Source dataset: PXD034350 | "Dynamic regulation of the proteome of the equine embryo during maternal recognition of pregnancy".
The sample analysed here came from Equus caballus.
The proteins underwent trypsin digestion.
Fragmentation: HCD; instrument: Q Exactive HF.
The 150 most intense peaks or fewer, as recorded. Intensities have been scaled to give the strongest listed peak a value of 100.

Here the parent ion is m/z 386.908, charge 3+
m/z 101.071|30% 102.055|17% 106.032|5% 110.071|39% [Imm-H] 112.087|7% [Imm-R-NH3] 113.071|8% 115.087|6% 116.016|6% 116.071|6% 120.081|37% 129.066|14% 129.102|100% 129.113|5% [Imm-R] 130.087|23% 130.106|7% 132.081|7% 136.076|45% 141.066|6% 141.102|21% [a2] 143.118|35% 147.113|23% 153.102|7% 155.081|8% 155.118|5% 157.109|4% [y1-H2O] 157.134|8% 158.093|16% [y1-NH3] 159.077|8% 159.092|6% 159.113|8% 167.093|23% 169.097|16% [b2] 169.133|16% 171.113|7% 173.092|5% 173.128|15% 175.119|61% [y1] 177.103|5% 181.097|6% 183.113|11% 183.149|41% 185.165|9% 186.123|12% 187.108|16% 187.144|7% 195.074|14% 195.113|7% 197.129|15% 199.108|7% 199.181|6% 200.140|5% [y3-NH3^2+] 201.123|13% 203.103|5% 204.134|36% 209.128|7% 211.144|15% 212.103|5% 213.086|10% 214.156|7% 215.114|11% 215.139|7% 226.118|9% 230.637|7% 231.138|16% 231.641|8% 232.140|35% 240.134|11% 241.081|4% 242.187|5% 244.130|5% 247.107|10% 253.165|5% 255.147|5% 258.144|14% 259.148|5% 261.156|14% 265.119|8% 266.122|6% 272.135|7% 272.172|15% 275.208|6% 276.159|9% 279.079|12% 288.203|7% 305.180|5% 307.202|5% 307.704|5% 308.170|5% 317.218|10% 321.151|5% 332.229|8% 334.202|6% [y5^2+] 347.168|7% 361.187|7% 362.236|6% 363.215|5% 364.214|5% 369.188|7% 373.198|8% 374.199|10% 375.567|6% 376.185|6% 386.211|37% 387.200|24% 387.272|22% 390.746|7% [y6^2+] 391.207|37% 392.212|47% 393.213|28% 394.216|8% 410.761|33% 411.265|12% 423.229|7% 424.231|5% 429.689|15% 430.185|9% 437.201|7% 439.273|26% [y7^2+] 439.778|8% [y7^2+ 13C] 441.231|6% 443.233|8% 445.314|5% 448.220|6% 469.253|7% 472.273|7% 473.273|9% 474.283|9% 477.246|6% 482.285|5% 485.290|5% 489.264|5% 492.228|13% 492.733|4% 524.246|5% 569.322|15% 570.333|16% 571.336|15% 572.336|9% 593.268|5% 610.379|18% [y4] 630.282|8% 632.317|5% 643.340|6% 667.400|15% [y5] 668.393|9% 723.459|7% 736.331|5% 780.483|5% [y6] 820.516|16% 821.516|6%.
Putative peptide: APLPLGH[+57.0215]IKR
Match confidence: uncertain
Alternative assignments: [+57.0215]-APLPLGHIKR (outside chance); APLPLGHIK[+57.0215]R (outside chance)
The peaks do not settle the modification site.
Neutral mass: 1157.702 Da